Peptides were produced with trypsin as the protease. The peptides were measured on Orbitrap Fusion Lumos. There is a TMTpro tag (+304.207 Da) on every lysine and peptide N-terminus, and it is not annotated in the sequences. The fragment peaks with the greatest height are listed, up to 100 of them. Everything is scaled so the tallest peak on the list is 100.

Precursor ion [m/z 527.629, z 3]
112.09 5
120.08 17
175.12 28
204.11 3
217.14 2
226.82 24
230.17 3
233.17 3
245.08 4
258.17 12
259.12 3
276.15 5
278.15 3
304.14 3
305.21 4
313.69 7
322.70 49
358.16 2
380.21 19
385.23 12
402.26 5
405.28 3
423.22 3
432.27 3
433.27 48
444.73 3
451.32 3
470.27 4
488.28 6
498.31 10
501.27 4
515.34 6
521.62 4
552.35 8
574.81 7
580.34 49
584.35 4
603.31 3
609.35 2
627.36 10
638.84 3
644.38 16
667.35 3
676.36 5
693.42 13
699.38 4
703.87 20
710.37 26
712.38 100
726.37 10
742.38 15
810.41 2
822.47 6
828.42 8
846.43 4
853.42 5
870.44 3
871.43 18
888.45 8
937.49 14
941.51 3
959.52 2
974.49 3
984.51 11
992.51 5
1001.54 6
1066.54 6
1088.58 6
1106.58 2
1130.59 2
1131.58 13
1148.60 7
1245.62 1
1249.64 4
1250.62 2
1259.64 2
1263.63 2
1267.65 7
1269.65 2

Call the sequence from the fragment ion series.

The 3+ precursor ion, m/z 527.629, has neutral mass 1579.865 Da.

y ladder (C-terminus first), start = water + proton (19.018):
y1 175.12: +156.10 = R
y3 402.26: +227.14 = a gap that fits A + R, or L/I + N, or Q + V (order open)
y4 515.34: +113.08 = L/I
y5 644.38: +129.04 = E
y7 888.45: +244.07 = a gap that fits D + E, or M(+15.99) + P (order open)
y8 1001.54: +113.09 = L/I
y9 1148.60: +147.06 = F
Whole peptide (MH+) minus the last y ion: 432.27 = Q with the terminal +304.21

b ladder, starting at 1.007 for a proton, read from the N-terminus:
b1 433.27: +432.26 = Q with the terminal +304.21
b2 580.34: +147.07 = F
b3 693.42: +113.08 = L/I
b4 822.47: +129.05 = E
b5 937.49: +115.02 = D
b6 1066.54: +129.05 = E

Combined: QFLEDEL{227.14}R. These steps give only the mass of each gap. Read L as L or I.

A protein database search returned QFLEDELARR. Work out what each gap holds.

AR accounts for the 227.14 gap (calc. 227.138).
Its calculated mass is 1579.864 Da, and the precursor gives 1579.865.

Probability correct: 99%
Matched peaks: 175.12 -> y1 | 402.26 -> y3 | 515.34 -> y4 | 258.17 -> y4(2+) | 644.38 -> y5 | 322.70 -> y5(2+) | 380.21 -> y6(2+) | 888.45 -> y7 | 444.73 -> y7(2+) | 1001.54 -> y8 | 501.27 -> y8(2+) | 1148.60 -> y9 | 574.81 -> y9(2+) | 433.27 -> b1 | 580.34 -> b2 | 693.42 -> b3 | 822.47 -> b4 | 937.49 -> b5 | 1066.54 -> b6 | 385.23 -> y3-17 | 498.31 -> y4-17 | 627.36 -> y5-17 | 313.69 -> y5-18(2+) | 742.38 -> y6-17 | 870.44 -> y7-18 | 871.43 -> y7-17 | 984.51 -> y8-17 | 1130.59 -> y9-18 | 1131.58 -> y9-17 | 405.28 -> a1 | 552.35 -> a2 | 521.62 -> parent-18(3+) | 245.08 -> internal ED | 358.16 -> internal LED | 470.27 -> internal ELAR | 112.09 -> imm(R-17) | 120.08 -> imm(F) | 305.21 -> intact tag